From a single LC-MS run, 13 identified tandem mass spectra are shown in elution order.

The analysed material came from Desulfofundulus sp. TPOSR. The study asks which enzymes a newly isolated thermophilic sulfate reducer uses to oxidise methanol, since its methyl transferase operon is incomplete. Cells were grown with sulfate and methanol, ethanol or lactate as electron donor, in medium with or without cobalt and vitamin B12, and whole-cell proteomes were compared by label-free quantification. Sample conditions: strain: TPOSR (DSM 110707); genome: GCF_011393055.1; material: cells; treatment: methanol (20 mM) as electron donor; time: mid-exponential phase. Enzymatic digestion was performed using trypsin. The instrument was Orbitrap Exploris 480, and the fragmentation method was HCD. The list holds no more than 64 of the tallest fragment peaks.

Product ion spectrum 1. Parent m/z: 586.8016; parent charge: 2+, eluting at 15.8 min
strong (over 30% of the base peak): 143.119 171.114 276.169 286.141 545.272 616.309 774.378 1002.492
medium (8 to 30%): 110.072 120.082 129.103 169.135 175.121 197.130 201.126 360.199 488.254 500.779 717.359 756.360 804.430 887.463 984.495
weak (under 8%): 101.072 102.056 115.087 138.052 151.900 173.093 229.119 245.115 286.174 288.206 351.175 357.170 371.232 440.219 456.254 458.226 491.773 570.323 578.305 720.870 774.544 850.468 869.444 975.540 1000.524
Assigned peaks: 143.119 [a2] | 171.114 [b2] | 173.093 [TA internal] | 175.121 [y1] | 201.126 [DL-CO internal] | 229.119 [DL internal] | 276.169 [y2] | 286.141 [b3] | 456.254 [b5] | 488.254 [y4] | 545.272 [y5] | 616.309 [y6] | 717.359 [y7] | 774.378 [y8] | 869.444 [y9-H2O] | 887.463 [y9] | 1002.492 [y10]
Proposed peptide: AVDLGTAGPDTR
Est. probability: 99%
Molecular formula: C48H81N15O19 | Mass error: +4.5 ppm | Backbone bonds with an ion: 9 of 11 | From protein: Bacillopeptidase F (SAMN02745219_03208, A0A1M6LPT4) | Observed mass: 1171.589 Da

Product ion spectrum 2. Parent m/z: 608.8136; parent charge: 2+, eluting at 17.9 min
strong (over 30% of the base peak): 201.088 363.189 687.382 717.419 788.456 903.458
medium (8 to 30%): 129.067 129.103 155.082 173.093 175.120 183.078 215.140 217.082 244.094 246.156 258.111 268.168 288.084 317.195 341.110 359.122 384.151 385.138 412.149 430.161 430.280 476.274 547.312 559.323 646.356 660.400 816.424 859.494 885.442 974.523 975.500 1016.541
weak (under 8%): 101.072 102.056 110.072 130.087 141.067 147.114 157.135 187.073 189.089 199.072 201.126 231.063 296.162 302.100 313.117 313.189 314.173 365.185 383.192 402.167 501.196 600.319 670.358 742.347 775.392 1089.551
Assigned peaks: 101.072 [immonium Q] | 102.056 [a1] | 173.093 [a2] | 175.120 [y1] | 183.078 [b2-H2O] | 201.088 [b2] | 246.156 [y2] | 296.162 [b3-H2O] | 314.173 [b3] | 317.195 [y3] | 383.192 [b4-H2O] | 430.280 [y4] | 559.323 [y5] | 670.358 [y6-NH3] | 687.382 [y6] | 816.424 [y7] | 885.442 [y8-H2O] | 903.458 [y8] | 1016.541 [y9]
Proposed peptide: EAISEQELAAR
Est. probability: 99%
Molecular formula: C50H85N15O20 | Mass error: +2.6 ppm | Backbone bonds with an ion: 9 of 10 | From protein: Fatty-acyl-CoA synthase (SAMN02745219_01463, A0A1M6FGX7) | Observed mass: 1215.613 Da

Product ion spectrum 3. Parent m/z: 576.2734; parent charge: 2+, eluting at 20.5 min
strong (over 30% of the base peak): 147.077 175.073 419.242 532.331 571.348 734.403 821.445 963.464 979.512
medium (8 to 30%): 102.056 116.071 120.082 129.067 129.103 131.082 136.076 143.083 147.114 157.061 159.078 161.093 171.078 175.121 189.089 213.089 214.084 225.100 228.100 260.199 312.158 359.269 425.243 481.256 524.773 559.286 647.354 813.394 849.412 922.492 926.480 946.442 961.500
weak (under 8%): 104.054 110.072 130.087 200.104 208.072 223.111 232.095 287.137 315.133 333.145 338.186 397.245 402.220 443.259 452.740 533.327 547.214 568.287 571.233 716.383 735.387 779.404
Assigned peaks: 120.082 [immonium F] | 161.093 [a2] | 171.078 [b2-H2O] | 175.121 [y1] | 189.089 [b2] | 402.220 [y3-NH3] | 419.242 [y3] | 532.331 [y4] | 647.354 [y5] | 716.383 [y6-H2O] | 734.403 [y6] | 849.412 [y7] | 946.442 [y8-NH3] | 963.464 [y8]
Proposed peptide: STNDSDIPFR
Est. probability: 99%
Molecular formula: C48H74N14O19 | Mass error: +5.9 ppm | Backbone bonds with an ion: 7 of 9 | Observed mass: 1150.532 Da

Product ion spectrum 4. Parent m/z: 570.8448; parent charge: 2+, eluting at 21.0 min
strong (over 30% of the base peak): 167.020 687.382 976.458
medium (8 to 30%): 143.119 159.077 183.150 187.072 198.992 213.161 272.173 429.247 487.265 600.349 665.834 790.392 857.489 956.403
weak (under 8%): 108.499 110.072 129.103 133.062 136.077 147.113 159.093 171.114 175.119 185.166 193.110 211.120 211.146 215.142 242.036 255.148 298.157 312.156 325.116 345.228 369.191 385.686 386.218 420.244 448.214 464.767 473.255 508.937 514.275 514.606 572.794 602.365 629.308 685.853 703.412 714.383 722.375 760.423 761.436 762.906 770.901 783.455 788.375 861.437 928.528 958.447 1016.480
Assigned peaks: 175.119 [y1] | 185.166 [a2] | 213.161 [b2] | 420.244 [y9-H2O^2] | 429.247 [y9^2] | 464.767 [y10^2] | 602.365 [y6] | 703.412 [y7] | 857.489 [y9] | 928.528 [y10]
Proposed peptide: LVAPGTGIVSAR
Est. probability: 85%
Other possibilities: none of these - 15%
Molecular formula: C50H89N15O15 | Mass error: +7.7 ppm | Backbone bonds with an ion: 5 of 11 | From protein: S-layer homology domain-containing protein (SAMN02745219_02076, A0A1M6HQC9) | Observed mass: 1139.675 Da

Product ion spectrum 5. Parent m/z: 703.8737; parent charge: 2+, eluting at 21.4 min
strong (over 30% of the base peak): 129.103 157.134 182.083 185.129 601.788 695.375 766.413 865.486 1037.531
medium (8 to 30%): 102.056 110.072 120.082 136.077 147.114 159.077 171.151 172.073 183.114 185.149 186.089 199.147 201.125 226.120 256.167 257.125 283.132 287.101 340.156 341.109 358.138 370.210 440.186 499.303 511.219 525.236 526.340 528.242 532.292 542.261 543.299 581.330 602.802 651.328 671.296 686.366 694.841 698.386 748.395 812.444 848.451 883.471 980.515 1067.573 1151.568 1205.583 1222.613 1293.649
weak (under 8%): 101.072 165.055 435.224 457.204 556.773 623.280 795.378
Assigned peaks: 136.077 [immonium Y] | 157.134 [a2] | 159.077 [GT internal] | 172.073 [NG internal] | 182.083 [y1] | 185.129 [b2] | 186.089 [AN internal] | 256.167 [b3] | 257.125 [AAN internal] | 283.132 [y2] | 287.101 [NGD internal] | 340.156 [y3] | 358.138 [ANGD internal] | 370.210 [b4] | 435.224 [y4-H2O] | 525.236 [b6-NH3] | 542.261 [b6] | 581.330 [y5] | 602.802 [y12-H2O^2] | 695.375 [y6] | 748.395 [y7-H2O] | 766.413 [y7] | 848.451 [y8-NH3] | 865.486 [y8] | 980.515 [y9] | 1037.531 [y10] | 1067.573 [b11] | 1151.568 [y11] | 1205.583 [y12-NH3] | 1222.613 [y12] | 1293.649 [y13]
Proposed peptide: IAANGDVANKIGTY
Est. probability: 99%
Molecular formula: C61H99N17O21 | Mass error: +9.0 ppm | Backbone bonds with an ion: 12 of 13 | Observed mass: 1405.733 Da

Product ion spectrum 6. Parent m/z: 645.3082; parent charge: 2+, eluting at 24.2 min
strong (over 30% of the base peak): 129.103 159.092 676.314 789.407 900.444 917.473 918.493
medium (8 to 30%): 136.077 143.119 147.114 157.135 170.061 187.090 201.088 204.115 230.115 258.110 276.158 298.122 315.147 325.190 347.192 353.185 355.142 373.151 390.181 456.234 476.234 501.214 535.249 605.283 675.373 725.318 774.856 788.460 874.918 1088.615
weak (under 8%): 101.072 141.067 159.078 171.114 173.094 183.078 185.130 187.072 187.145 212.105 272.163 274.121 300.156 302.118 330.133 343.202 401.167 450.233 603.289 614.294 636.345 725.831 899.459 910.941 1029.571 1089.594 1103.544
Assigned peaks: 101.072 [immonium Q] | 129.103 [y1-H2O] | 147.114 [y1] | 157.135 [IA-CO internal] | 159.078 [a2] | 159.092 [immonium W] | 173.094 [AE-CO internal] | 183.078 [AE-H2O internal] | 185.130 [IA internal] | 187.072 [b2] | 201.088 [AE internal] | 274.121 [DW-CO internal] | 276.158 [y2] | 302.118 [DW internal] | 315.147 [WQ internal] | 330.133 [AEE internal] | 347.192 [y3] | 355.142 [b3-H2O] | 373.151 [b3] | 401.167 [AEEA internal] | 450.233 [y8-H2O^2] | 476.234 [y4] | 501.214 [b4] | 605.283 [y5] | 614.294 [b5] | 676.314 [y6] | 789.407 [y7] | 899.459 [y8-H2O] | 900.444 [y8-NH3] | 917.473 [y8] | 1103.544 [y9]
Proposed peptide: ADWQIAEEAEK
Est. probability: 99%
Molecular formula: C56H84N14O21 | Mass error: +6.4 ppm | Backbone bonds with an ion: 9 of 10 | From protein: Formate--tetrahydrofolate ligase (fhs, A0A1M6DXT7) | Observed mass: 1288.602 Da

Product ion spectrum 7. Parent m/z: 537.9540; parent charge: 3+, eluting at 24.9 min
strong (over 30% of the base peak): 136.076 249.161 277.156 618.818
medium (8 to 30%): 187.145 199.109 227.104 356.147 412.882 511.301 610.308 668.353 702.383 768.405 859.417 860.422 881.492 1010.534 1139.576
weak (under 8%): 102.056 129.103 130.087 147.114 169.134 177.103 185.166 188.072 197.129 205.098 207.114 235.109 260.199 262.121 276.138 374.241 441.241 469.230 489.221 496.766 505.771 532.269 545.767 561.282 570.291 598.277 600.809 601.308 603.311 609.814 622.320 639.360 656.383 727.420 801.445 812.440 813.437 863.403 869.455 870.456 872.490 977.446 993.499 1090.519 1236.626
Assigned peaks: 102.056 [immonium E] | 129.103 [y1-H2O] | 130.087 [y1-NH3] | 136.076 [immonium Y] | 147.114 [y1] | 169.134 [VP-CO internal] | 197.129 [VP internal] | 199.109 [PE-CO internal] | 227.104 [PE internal] | 249.161 [a2] | 260.199 [y2] | 277.156 [b2] | 356.147 [PEE internal] | 374.241 [y3] | 412.882 [y10^3] | 469.230 [PEEL internal] | 496.766 [y8-H2O^2] | 505.771 [y8^2] | 511.301 [y4] | 561.282 [y9-H2O^2] | 570.291 [y9^2] | 598.277 [PEELE internal] | 609.814 [y10-H2O^2] | 610.308 [y10-NH3^2] | 618.818 [y10^2] | 639.360 [y5] | 668.353 [y11^2] | 768.405 [y6] | 881.492 [y7] | 993.499 [y8-NH3] | 1010.534 [y8] | 1139.576 [y9] | 1236.626 [y10]
Proposed peptide: YIVPEELEQHNLK
Est. probability: 99%
Molecular formula: C73H114N18O23 | Mass error: +6.0 ppm | Backbone bonds with an ion: 11 of 12 | From protein: 2-oxoglutarate ferredoxin oxidoreductase subunit alpha (SAMN02745219_02230, A0A1M6I7F4) | Observed mass: 1610.840 Da

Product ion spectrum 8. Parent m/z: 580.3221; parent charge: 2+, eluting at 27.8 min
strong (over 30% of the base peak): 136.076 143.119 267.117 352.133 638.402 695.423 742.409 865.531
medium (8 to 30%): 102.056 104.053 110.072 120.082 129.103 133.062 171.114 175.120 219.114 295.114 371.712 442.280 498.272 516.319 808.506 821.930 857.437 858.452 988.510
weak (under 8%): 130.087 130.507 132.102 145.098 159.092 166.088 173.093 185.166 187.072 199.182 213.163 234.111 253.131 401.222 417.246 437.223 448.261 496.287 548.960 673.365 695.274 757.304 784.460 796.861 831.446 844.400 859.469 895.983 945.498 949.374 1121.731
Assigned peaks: 104.053 [immonium M] | 136.076 [immonium Y] | 143.119 [GI-CO internal] | 171.114 [GI internal] | 175.120 [y1] | 267.117 [a2] | 295.114 [b2] | 352.133 [b3] | 442.280 [y4] | 638.402 [y6] | 695.423 [y7] | 808.506 [y8] | 865.531 [y9]
Proposed peptide: YMGIGPVPAVR
Est. probability: 99%
Molecular formula: C53H86N14O13S | Mass error: +6.6 ppm | Backbone bonds with an ion: 6 of 10 | From protein: Acetyl-CoA acetyltransferase (SAMN02745219_02855, A0A1M6KEG7) | Observed mass: 1158.630 Da

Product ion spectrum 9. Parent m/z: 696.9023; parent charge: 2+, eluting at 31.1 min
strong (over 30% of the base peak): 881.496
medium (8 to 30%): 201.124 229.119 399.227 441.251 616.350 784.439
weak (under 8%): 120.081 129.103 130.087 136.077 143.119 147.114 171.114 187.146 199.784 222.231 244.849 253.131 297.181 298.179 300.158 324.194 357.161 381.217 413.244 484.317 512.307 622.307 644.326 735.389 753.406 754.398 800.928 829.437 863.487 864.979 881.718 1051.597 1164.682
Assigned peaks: 129.103 [y1-H2O] | 130.087 [y1-NH3] | 143.119 [IG-CO internal] | 147.114 [y1] | 171.114 [IG internal] | 201.124 [a2] | 229.119 [b2] | 324.194 [b3-H2O] | 357.161 [PQM internal] | 381.217 [b4-H2O] | 399.227 [b4] | 441.251 [y8^2] | 484.317 [a5] | 512.307 [b5] | 616.350 [y5] | 622.307 [PPAPQM internal] | 784.439 [y7] | 881.496 [y8] | 1051.597 [y10] | 1164.682 [y11]
Proposed peptide: EVIGLPPAPQMIK
Est. probability: 99%
Molecular formula: C64H109N15O17S | Mass error: +3.9 ppm | Backbone bonds with an ion: 7 of 12 | From protein: Dissimilatory sulfite reductase alpha subunit (SAMN02745219_00872, A0A1M6D9M2) | Observed mass: 1391.790 Da

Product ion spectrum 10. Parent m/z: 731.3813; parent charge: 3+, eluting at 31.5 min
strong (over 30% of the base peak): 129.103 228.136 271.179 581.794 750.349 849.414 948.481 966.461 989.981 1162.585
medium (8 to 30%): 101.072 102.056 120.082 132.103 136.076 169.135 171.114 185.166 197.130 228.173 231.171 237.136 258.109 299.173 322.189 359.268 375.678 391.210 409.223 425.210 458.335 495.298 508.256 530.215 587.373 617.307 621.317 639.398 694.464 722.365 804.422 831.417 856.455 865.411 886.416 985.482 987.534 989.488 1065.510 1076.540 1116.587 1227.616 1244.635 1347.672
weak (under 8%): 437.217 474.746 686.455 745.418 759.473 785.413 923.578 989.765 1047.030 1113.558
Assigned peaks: 101.072 [immonium Q] | 102.056 [immonium E] | 132.103 [y1] | 231.171 [y2] | 237.136 [b2] | 359.268 [y3] | 375.678 [b7^2] | 391.210 [b4-H2O] | 409.223 [b4] | 425.210 [b8^2] | 458.335 [y4] | 474.746 [b9^2] | 587.373 [y5] | 686.455 [y6] | 750.349 [b7] | 831.417 [b8-H2O] | 849.414 [b8] | 948.481 [b9] | 987.534 [y9] | 1076.540 [b10] | 1116.587 [y10] | 1227.616 [y11-NH3] | 1244.635 [y11]
Proposed peptide: HVATPDEVVQEGDEVEVKVL
Est. probability: 99%
Molecular formula: C95H154N24O35 | Mass error: +9.7 ppm | Backbone bonds with an ion: 13 of 19 | From protein: 4-hydroxy-3-methylbut-2-enyl diphosphate reductase (ispH, A0A1M6HHQ0) | Observed mass: 2191.122 Da

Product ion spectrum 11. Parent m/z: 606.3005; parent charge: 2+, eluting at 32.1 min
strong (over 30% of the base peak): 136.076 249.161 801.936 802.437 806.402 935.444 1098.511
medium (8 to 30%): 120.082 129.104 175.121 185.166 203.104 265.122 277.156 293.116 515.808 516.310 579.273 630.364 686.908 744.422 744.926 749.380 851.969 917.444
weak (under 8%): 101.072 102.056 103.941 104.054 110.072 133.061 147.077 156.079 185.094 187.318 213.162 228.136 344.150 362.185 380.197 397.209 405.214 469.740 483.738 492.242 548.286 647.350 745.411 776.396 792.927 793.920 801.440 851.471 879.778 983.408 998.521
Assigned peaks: 102.056 [immonium E] | 104.054 [immonium M] | 136.076 [immonium Y] | 175.121 [y1] | 228.136 [GGL internal] | 249.161 [a2] | 265.122 [YE-CO internal] | 277.156 [b2] | 293.116 [YE internal] | 492.242 [y3] | 579.273 [y4] | 749.380 [y6] | 806.402 [y7] | 935.444 [y8] | 1098.511 [y9]
Proposed peptide: IYEGGLSWMR
Est. probability: 99%
Molecular formula: C55H82N14O15S | Mass error: +4.9 ppm | Backbone bonds with an ion: 7 of 9 | From protein: Ketol-acid reductoisomerase (NADP(+)) (ilvC, A0A1M6E5V0) | Observed mass: 1210.586 Da

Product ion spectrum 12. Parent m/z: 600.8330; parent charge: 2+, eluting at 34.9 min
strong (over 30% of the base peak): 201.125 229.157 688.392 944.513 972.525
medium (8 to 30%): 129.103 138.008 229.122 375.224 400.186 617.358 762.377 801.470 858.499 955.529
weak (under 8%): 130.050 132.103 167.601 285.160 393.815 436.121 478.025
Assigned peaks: 129.103 [y1-H2O] | 201.125 [a2] | 229.122 [b2] | 285.160 [LNG internal] | 375.224 [y3] | 400.186 [b4] | 617.358 [y5] | 688.392 [y6] | 801.470 [y7] | 858.499 [y8] | 955.529 [y9-NH3] | 972.525 [y9]
Proposed peptide: DLNGLAELVEK
Est. probability: 99%
Molecular formula: C52H89N13O19 | Mass error: +9.7 ppm | Backbone bonds with an ion: 6 of 10 | From protein: CO-methylating acetyl-CoA synthase corrinoid iron-sulfur protein large subunit (SAMN02745219_00979, A0A1M6DNA6) | Observed mass: 1199.651 Da

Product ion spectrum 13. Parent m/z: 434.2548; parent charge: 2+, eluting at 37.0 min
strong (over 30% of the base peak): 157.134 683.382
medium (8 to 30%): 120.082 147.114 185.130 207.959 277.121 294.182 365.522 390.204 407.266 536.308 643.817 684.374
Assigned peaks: 120.082 [immonium F] | 147.114 [y1] | 157.134 [a2] | 185.130 [b2] | 277.121 [FE internal] | 294.182 [y2] | 390.204 [IFE internal] | 407.266 [y3] | 536.308 [y4] | 683.382 [y5]
Proposed peptide: AIFELFK
Est. probability: 99%
Molecular formula: C44H66N8O10 | Mass error: +5.6 ppm | Backbone bonds with an ion: 5 of 6 | From protein: Carbon monoxide dehydrogenase (SAMN02745219_00981, A0A1M6DNC7) | Observed mass: 866.495 Da